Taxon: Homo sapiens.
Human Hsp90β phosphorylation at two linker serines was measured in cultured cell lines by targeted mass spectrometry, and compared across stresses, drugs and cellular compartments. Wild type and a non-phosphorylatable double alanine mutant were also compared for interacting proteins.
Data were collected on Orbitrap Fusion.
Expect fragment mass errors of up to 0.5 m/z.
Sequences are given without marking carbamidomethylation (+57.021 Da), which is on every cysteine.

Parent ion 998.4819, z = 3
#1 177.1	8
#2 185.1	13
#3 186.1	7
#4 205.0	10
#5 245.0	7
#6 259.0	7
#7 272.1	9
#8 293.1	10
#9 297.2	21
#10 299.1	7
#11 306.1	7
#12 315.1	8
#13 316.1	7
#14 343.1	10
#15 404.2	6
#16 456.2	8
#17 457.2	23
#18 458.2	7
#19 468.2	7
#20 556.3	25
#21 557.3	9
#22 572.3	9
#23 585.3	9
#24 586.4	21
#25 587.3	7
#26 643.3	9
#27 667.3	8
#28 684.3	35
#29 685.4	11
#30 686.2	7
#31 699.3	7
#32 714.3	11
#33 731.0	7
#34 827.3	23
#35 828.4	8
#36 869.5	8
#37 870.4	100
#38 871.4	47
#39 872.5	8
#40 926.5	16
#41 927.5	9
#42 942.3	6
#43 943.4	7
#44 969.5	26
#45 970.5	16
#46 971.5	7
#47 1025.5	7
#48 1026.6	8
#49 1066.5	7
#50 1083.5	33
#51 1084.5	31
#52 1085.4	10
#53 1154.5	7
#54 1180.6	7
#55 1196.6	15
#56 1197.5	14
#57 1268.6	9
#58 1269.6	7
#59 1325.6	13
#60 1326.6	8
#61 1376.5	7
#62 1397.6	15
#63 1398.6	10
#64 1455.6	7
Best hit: GFTPAQFQAALDEYEELNVWQVNASR[Label:13C(6)15N(4)] (very high)
Calculated mass: 2992.4231 Da | Precursor error: +0.3 ppm | Intensity explained: 56% | Organism: Homo sapiens | Precursor neutral mass: 2992.424 Da
Assigned peaks: y1 at 185.1, y2 at 272.1, y3 at 343.1, y4 at 457.2, y5 at 556.3, y6 at 684.3, y7 at 870.4, y8 at 969.5, y9 at 1083.5, y10 at 1196.6, y11 at 1325.6, b2 at 205.0, b3 at 306.1, b13 at 1376.5, y6-NH3 at 667.3, y9-NH3 at 1066.5, b5-H2O at 456.2, b6-NH3 at 585.3, a2 at 177.1, y4 iso1 at 458.2, y5 iso1 at 557.3, y6 iso1 at 685.4, y7 iso1 at 871.4, y8 iso1 at 970.5, y10 iso1 at 1197.5, y11 iso1 at 1326.6